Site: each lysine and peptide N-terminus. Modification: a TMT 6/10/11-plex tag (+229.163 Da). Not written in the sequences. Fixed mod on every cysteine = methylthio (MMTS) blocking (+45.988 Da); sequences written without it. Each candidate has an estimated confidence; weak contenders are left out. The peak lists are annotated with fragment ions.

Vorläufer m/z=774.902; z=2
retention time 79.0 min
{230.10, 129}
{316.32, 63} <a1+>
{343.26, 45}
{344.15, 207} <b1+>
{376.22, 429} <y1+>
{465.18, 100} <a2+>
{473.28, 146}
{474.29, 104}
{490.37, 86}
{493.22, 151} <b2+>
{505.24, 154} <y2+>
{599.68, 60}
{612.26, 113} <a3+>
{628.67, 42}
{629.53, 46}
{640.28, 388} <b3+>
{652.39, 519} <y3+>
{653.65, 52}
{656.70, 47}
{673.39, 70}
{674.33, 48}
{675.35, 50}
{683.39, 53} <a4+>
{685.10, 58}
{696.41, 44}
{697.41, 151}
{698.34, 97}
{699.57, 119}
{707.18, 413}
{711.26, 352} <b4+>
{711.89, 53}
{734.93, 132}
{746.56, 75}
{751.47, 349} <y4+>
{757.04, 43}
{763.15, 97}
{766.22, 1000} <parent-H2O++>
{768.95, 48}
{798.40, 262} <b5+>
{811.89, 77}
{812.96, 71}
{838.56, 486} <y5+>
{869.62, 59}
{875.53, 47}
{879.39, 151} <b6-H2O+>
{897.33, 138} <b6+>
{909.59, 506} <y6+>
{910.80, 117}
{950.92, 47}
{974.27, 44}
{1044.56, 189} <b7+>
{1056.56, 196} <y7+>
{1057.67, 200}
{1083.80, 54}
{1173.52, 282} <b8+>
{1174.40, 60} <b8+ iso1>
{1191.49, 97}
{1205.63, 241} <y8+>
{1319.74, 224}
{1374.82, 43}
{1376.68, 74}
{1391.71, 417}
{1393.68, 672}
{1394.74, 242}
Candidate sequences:
1. NCFASVFEK (confidence 99%)
Calculated mass: 1547.7882 Da; Species: Homo sapiens; Observed mass: 1547.789 Da; Order taken from the database: none

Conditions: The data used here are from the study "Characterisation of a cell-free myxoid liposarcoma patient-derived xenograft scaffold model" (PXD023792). The sample analysed here came from Homo sapiens. The study builds a cell-free 3D model of myxoid liposarcoma by decellularising patient-derived xenograft tumours grown in nude mice. Mass spectrometry characterised the protein composition of the scaffolds (four replicates), which were then repopulated with sarcoma cells with or without FUS::DDIT3 expression and studied by RNA sequencing. Experimental condition: material: decellularised tumour scaffold; clinical group: myxoid liposarcoma. Peptides were generated by digestion with trypsin. How were the spectra acquired? On Orbitrap Fusion, using CID. Fragment m/z values are accurate only to about 0.5.